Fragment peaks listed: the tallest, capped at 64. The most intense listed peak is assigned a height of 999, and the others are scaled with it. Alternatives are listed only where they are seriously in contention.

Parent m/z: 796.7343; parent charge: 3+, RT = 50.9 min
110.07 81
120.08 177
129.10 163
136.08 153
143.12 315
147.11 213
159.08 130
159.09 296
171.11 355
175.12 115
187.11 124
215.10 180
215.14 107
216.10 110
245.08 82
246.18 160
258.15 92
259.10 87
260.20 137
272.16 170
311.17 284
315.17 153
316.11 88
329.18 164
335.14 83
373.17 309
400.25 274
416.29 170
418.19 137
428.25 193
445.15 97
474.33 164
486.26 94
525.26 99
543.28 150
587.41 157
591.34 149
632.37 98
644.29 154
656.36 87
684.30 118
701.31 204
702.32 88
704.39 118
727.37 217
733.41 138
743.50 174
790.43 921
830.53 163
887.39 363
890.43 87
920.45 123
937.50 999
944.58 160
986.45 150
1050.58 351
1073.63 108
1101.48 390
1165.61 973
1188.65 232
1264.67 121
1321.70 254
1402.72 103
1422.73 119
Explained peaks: {"147.11": "y1 +K", "260.20": "y2 +L", "474.33": "y4 +TI", "587.41": "y5 +I", "743.50": "y7 +GV", "830.53": "y8 +S", "944.58": "y9 +N", "1073.63": "y10 +E", "1188.65": "y11 +D", "1402.72": "y13 +DV", "418.19": "b4", "644.29": "b6 +PE", "701.31": "b7 +G", "887.39": "b8 +W", "986.45": "b9 +V", "1101.48": "b10 +D", "129.10": "y1-H2O", "684.30": "int PEGWVD", "159.09": "Imm-W"}
Best hit: KSSDPEGWVDVDENSGVITILK
Estimated confidence: confident
Molecular formula: C104H166N26O38
Precursor mass error: -1.9 ppm
Explained intensity: 28%
Protein's organism: Bos taurus
Observed mass: 2387.181 Da
Order taken from the database: K1-D4, P5-E6, G16-V17, T19-I20

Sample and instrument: In terms of species, the sample is from Bos taurus. Conditions of this sample: strain: Holstein; material: rumen epithelium. Protease for the digest: trypsin. Tandem mass spectra were obtained on Q Exactive HF by means of HCD fragmentation.